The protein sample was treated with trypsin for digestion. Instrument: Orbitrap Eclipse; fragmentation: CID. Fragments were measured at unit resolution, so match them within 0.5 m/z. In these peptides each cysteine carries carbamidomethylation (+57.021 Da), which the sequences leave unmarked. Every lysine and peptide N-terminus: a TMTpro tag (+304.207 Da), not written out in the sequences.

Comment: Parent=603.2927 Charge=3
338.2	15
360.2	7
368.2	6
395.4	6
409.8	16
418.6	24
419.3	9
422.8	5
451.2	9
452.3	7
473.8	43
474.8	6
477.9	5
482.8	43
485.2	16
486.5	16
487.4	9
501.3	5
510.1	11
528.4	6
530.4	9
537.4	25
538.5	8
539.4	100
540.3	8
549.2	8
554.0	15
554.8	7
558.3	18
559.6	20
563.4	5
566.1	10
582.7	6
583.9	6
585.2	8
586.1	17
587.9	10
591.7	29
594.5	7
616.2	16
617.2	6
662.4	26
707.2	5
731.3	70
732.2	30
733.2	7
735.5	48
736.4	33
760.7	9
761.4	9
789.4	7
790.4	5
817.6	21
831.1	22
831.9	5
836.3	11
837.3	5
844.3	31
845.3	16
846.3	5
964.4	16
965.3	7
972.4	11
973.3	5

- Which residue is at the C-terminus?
  R, that is, arginine.

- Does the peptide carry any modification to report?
  No, none.

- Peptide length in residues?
  Residues: 11.

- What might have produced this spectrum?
  DEWTQLDMFYR
Chance of being right: 99%
Other candidates: -

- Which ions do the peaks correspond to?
  b6 2+ 539.4
y5 731.3
b3 or b9 2+ 735.5
b5-H2O 2+ 473.8
b5 2+ 482.8
y6 844.3
y5 13C 732.2
b8 2+ 662.4
y8 2+ 537.4
b10 2+ 817.6
y4 616.2
b5 964.4
y6 13C 845.3
y3 485.2
y2 338.2
b4 836.3
y7 972.4
b7-H2O 2+ 587.9
b6-H2O 2+ 530.4
b2 549.2
b5 13C 965.3
y4 13C 617.2
y7 13C 973.3
b4 13C 837.3
y6 2+ 422.8

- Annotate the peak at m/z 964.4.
  The signal at m/z 964.4 corresponds to b5, namely the first 5 residues (DEWTQ), charge 1+.

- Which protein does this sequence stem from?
  L-aminoadipate-semialdehyde dehydrogenase-phosphopantetheinyl transferase (AASDHPPT, Q9NRN7), residues 165 to 175.

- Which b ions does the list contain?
  b2, b4, b5, b6, b8 and b10.

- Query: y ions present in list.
  y2, y3, y4, y5, y6, y7 and y8.